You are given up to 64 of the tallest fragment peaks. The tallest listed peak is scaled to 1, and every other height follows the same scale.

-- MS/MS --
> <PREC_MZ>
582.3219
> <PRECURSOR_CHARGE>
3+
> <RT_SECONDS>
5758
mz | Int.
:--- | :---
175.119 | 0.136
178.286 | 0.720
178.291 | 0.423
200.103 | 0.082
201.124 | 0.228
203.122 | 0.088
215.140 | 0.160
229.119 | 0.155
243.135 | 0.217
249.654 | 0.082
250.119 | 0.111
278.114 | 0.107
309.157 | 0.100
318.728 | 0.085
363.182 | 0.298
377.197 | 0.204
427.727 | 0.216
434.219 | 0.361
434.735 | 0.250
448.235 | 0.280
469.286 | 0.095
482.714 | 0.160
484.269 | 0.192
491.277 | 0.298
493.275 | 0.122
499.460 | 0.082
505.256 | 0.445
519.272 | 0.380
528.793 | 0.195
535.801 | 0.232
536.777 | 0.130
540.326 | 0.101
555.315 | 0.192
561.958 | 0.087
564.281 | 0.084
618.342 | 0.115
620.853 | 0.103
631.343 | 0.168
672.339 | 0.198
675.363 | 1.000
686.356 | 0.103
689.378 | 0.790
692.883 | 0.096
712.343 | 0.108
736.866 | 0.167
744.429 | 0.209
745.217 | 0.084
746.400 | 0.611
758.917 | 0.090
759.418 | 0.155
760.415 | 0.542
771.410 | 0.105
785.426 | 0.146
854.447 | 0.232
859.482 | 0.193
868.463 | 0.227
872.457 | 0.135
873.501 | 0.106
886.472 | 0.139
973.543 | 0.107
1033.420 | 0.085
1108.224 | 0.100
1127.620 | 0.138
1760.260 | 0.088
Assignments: 175.12 is y1 +R | 363.18 is y3 +GM | 434.22 is y4 +A | 505.26 is y5 +A | 618.34 is y6 +I | 675.36 is y7 +G | 746.40 is y8 +A | 859.48 is y9 +I | 243.14 is b2 +VE[Methyl] | 555.32 is b5 +QAL | 686.36 is b6 +M | 785.43 is b7 +V | 886.47 is b8 +T | 1127.62 is b11 +IAG | 868.46 is b8-H2O | 215.14 is a2 | 200.10 is int AAG
Candidate: VE[Methyl]QALMVTIAGIAAGMR (confidence 0.75)

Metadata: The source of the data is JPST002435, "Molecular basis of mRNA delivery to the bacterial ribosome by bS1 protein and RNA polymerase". The material is from Escherichia coli. Recorded for this sample: fraction: peptide SEC fraction 8. Enzymatic digestion was performed using trypsin. MS/MS on Orbitrap Fusion Lumos, fragmentation by HCD.